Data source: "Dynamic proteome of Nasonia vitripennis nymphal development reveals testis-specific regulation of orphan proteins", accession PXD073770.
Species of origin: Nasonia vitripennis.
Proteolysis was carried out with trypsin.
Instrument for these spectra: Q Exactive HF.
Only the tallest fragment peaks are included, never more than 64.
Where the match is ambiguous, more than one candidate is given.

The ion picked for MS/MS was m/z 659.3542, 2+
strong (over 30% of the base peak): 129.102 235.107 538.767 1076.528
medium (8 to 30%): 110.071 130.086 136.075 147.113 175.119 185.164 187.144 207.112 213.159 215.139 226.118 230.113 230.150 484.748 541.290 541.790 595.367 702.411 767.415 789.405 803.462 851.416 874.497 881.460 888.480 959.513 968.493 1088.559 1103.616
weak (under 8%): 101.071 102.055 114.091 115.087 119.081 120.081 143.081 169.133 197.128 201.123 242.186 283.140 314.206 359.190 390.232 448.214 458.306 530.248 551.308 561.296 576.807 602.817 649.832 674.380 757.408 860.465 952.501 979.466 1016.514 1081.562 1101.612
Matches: {"TKEAVDIIGTDR": 0.90}
Mods: none; Formula: C55H96N16O21; Theoretical neutral mass: 1316.6936 Da; Error: +0.2 ppm; Matched intensity: 15%; Bond coverage: 8 of 11; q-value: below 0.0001; Observed mass: 1316.694 Da; Residues the ladder does not order: T1-K2, G9-D11
Assignments:
102.055  immonium E
175.119  y1
230.150  b2
359.190  b3
448.214  y4
561.296  y5
674.380  y6
757.408  b7
789.405  y7
888.480  y8
959.513  y9
1088.559  y10
Another precursor seems to contribute: LVTQATGGVVATAK, charge 2, m/z 658.38; its peaks: y1 147.113, b2 213.159, b3 314.206, y4 390.232, y8 702.411, y9 803.462, y10 874.497